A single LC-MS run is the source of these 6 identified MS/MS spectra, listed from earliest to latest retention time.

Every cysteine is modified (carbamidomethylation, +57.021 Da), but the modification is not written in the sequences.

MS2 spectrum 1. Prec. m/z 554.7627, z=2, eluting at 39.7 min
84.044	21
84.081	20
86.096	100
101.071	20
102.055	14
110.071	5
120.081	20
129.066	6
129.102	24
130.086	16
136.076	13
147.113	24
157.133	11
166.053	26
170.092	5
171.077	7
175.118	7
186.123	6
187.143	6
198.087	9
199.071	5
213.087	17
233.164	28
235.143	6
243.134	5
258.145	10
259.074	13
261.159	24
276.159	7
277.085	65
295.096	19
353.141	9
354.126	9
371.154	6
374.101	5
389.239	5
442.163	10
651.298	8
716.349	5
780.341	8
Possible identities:
- QSLEDM[+15.9949]LEK (very high, 99%)
PTMs: oxidation on M6 | Chemical formula: C45H77N11O19S | Error: -0.9 ppm | Intensity explained: 47% | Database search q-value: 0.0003 | Protein's organism: Homo sapiens | Order taken from the database: Q1-L3, D5-M6
Peak identities:
147.113	y1
276.159	y2
389.239	y3
651.298	y5
780.341	y6
129.102	y1-H2O
130.086	y1-NH3
258.145	y2-H2O
716.349	y6-CH4SO
198.087	b2-H2O
199.071	b2-NH3
101.071	a1
84.044	Imm-E-H2O
84.081	Imm-K-NH3
86.096	Imm-L/I
102.055	Imm-E

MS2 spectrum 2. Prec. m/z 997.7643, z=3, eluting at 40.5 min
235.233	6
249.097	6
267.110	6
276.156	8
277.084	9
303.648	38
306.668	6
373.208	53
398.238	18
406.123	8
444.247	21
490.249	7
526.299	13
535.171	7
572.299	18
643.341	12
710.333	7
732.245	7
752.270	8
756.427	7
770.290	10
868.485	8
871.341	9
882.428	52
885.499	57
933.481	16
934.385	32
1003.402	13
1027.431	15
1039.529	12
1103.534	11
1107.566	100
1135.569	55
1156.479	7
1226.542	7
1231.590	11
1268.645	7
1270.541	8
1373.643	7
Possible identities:
- EHASCGQTGVENM[+15.9949]QNTQAM[+15.9949]ELAGAAPEK (high, 90%)
PTMs: oxidation on M13 and oxidation on M19 | Chemical formula: C118H191N37O48S3 | Error: -3.1 ppm | Intensity explained: 30% | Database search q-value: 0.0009 | Protein's organism: Homo sapiens | Order taken from the database: E1-H2, A3-Q7, G9-V10, N12-T16, A18-E20, G23-A24, E27-K28
Peak identities:
276.156	y2
373.208	y3
444.247	y4
572.299	y6
643.341	y7
756.427	y8
1103.534	y11
1231.590	y12
267.110	b2
770.290	b7
871.341	b8
1027.431	b10
1156.479	b11
1268.645	y13-CH4SO
249.097	b2-H2O
752.270	b7-H2O

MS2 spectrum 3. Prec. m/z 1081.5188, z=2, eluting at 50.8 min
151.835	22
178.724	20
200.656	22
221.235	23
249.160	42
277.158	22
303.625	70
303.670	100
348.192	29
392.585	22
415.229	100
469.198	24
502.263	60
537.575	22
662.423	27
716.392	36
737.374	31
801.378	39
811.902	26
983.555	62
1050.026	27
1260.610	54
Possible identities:
- YIAEPSM[+15.9949]HSM[+15.9949]PAVTLSPNGK (high, 90%)
PTMs: oxidation on M7 and oxidation on M10 | Chemical formula: C93H148N24O31S2 | Error: +2.2 ppm | Intensity explained: 40% | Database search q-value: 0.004 | Protein's organism: Homo sapiens | Order taken from the database: Y1-I2, E4-M10, P11-V13, T14-L15, P17-K20
Peak identities:
415.229	y4
502.263	y5
716.392	y7
983.555	y10
277.158	b2
348.192	b3
249.160	a2

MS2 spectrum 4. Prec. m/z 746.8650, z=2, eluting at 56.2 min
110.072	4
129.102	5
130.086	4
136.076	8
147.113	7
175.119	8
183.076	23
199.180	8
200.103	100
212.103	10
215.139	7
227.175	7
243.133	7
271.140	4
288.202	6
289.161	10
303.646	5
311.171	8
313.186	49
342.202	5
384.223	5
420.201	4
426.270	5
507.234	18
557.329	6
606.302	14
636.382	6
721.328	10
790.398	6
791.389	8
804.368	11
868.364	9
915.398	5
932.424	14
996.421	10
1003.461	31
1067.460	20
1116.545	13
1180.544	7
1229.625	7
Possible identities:
- AQLLAQM[+15.9949]DVSMGGR (very high, 99%)
PTMs: oxidation on M7 | Chemical formula: C60H105N19O21S2 | Error: -1.3 ppm | Intensity explained: 77% | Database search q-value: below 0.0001 | Protein's organism: Homo sapiens | Order taken from the database: A1-Q2
Peak identities:
175.119	y1
289.161	y3
420.201	y4
507.234	y5
606.302	y6
721.328	y7
868.364	y8
996.421	y9
1067.460	y10
1180.544	y11
200.103	b2
313.186	b3
426.270	b4
804.368	y8-CH4SO
932.424	y9-CH4SO
1003.461	y10-CH4SO
1116.545	y11-CH4SO
1229.625	y12-CH4SO
183.076	b2-NH3
199.180	internal LL-CO
227.175	internal LL

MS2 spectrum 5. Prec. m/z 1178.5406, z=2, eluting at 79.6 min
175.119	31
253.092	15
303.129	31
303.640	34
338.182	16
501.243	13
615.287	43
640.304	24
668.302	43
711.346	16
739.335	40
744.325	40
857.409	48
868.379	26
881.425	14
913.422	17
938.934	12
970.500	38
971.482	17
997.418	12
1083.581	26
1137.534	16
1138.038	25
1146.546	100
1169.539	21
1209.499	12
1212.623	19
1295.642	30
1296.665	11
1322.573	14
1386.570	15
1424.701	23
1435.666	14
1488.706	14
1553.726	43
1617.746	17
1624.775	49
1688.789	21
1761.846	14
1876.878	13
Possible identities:
- SSAGIDHAEEM[+15.9949]ELLLENYYR (very high, 99%)
PTMs: oxidation on M11 | Chemical formula: C101H154N26O37S | Error: -1.0 ppm | Intensity explained: 79% | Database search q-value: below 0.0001 | Protein's organism: Homo sapiens | Order taken from the database: S1-G4, I5-D6
Peak identities:
175.119	y1
338.182	y2
501.243	y3
615.287	y4
744.325	y5
857.409	y6
970.500	y7
1083.581	y8
1212.623	y9
1488.706	y11
1617.746	y12
1688.789	y13
913.422	y14^2
303.129	b4
668.302	b7
739.335	b8
868.379	b9
997.418	b10
1386.570	b13
1424.701	y11-CH4SO
1624.775	y13-CH4SO
1761.846	y14-CH4SO
881.425	y14-CH4SO^2
1876.878	y15-CH4SO
1209.499	b12-CH4SO
1435.666	b14-CH4SO
640.304	a7
1146.546	precursor-CH4SO^2
1169.539	precursor-H2O^2
253.092	internal DH

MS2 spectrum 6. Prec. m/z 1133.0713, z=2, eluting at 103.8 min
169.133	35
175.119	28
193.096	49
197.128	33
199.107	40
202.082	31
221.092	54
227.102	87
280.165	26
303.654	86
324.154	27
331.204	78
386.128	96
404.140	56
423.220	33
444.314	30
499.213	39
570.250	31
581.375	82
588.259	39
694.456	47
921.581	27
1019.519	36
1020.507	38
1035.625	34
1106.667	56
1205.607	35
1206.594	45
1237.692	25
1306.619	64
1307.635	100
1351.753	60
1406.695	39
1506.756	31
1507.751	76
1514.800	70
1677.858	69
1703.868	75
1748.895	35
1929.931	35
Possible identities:
- DSNSLAYYNMANGAVIHLALK (very high, 99%)
PTMs: none | Chemical formula: C100H157N27O31S | Error: +0.9 ppm | Intensity explained: 42% | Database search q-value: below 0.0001 | Protein's organism: Homo sapiens | Order taken from the database: D1-S4, G13-V15, L18-K21
Peak identities:
444.314	y4
581.375	y5
694.456	y6
921.581	y9
1035.625	y10
1106.667	y11
1237.692	y12
1351.753	y13
1514.800	y14
1677.858	y15
1748.895	y16
404.140	b4
588.259	b6
386.128	b4-H2O
499.213	b5-H2O
570.250	b6-H2O
202.082	internal SN

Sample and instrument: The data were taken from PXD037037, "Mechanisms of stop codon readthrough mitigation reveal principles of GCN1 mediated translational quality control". Species in the dataset: Caenorhabditis elegans and Homo sapiens. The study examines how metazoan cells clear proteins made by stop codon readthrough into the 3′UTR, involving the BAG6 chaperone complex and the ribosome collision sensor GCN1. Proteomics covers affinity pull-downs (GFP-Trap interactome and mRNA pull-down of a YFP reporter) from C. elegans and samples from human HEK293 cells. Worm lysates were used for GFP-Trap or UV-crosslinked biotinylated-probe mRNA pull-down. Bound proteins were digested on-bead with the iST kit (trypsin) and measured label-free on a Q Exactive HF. The enzyme used for digestion was trypsin. Instrument and fragmentation method: Q Exactive HF, HCD.